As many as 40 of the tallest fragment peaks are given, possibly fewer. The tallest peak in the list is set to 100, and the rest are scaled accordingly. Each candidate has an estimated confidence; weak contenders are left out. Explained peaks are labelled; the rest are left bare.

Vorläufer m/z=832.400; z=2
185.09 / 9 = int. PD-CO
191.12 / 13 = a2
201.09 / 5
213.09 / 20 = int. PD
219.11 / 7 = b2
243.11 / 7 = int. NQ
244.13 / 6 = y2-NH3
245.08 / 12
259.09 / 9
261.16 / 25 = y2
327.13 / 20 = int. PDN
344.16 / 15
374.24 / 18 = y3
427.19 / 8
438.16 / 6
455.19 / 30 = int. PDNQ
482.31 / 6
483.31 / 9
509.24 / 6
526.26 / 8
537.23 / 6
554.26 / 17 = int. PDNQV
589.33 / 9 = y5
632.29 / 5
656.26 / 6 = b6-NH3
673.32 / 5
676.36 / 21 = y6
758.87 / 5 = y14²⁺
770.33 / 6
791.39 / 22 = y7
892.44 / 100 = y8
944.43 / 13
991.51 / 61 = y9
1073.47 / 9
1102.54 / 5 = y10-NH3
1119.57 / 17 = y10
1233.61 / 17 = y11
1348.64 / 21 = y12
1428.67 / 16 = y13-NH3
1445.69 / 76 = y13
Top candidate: FAPDNQVTDSSQLNK
Confidence: 99%
Elemental formula: C70H110N20O27; Theoretical neutral mass: 1662.7849 Da; Backbone bonds with an ion: 12 of 14; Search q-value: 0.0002; From protein: Regulatory protein SIR3 (SIR3, P06701); Protein's organism: Saccharomyces cerevisiae

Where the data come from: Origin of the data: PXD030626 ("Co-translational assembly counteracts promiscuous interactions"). The analysed material came from Saccharomyces cerevisiae. Sample conditions: material: affinity pull-down eluate. The proteins had been digested by trypsin. The spectra were recorded on Orbitrap Fusion Lumos. The peak lists were processed by MaxQuant, which moves fragments of known charge to their 1+ m/z.